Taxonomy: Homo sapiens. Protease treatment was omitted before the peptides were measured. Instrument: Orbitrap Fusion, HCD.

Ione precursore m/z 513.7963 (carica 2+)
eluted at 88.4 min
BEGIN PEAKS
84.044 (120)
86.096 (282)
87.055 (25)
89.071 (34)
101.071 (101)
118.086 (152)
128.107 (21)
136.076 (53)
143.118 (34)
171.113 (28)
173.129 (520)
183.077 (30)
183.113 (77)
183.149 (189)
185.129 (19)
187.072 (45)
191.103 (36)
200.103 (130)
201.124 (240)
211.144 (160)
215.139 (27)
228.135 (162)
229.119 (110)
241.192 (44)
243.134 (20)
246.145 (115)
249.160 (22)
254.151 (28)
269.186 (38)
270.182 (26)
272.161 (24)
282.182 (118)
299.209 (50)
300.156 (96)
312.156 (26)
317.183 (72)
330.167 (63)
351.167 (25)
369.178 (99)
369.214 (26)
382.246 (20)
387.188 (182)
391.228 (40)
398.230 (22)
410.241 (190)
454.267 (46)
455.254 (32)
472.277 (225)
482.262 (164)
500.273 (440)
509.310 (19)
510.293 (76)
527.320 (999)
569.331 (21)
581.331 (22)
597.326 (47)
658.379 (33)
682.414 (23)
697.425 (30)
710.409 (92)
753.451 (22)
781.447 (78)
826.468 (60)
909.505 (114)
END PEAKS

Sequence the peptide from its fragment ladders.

Neutral mass 1025.578 Da (precursor m/z 513.7963, 2+).

y series, read from the C-terminus, starting from water plus a proton (19.018):
y1 118.086: +99.068 = V
y2 246.145: +128.059 = Q
y3 317.183: +71.038 = A
y5 527.320: +210.137 = a gap that fits L/I + P (order open)
y7 697.425: +170.105 = a gap that fits A + V, or G + L/I (order open)
y8 826.468: +129.043 = E
Intact peptide (MH+) less the final y ion: 200.12 = a gap that fits L/I + S, or T + V (order open)

Take a proton (1.007) as the start and read the b series from the N-terminus:
b2 201.124: +200.117 = a gap that fits L/I + S, or T + V (order open)
b3 330.167: +129.043 = E
b4 387.188: +57.021 = G
b5 500.273: +113.085 = L/I
b6 597.326: +97.053 = P
b7 710.409: +113.083 = L/I
b8 781.447: +71.038 = A
b9 909.505: +128.058 = Q
Mass difference, last b ion to MH+ minus H2O: 99.07 = V

Combined: <200.117>EGLPLAQV. These steps give only the mass of each gap. L stands for leucine or isoleucine, which have the same mass.

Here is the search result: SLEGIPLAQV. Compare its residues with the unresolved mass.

200.117 Da is SL, whose residues add up to 200.116.
The whole peptide comes to 1025.576 Da, against 1025.578 measured.

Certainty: confident
Matched peaks: 84.044: imm E-18; 86.096: imm L/I; 101.071: imm Q; 118.086: y1; 143.118: int(GI-28); 171.113: int(GI); 173.129: a2; 183.113: b2-18; 183.149: int(IP-28); 185.129: int(LA); 187.072: int(EG); 200.103: int(AQ); 201.124: b2; 211.144: int(IP); 215.139: int(LE-28); 228.135: y2-18; 229.119: y2-17; 243.134: int(LE); 246.145: y2; 282.182: int(PLA); 300.156: y3-17; 312.156: b3-18; 317.183: y3; 330.167: b3; 369.178: b4-18; 387.188: b4; 410.241: int(PLAQ); 472.277: a5; 482.262: b5-18; 500.273: b5; 510.293: y5-17; 527.320: y5; 569.331: a6; 597.326: b6; 682.414: a7; 697.425: y7; 710.409: b7; 753.451: a8; 781.447: b8; 826.468: y8; 909.505: b9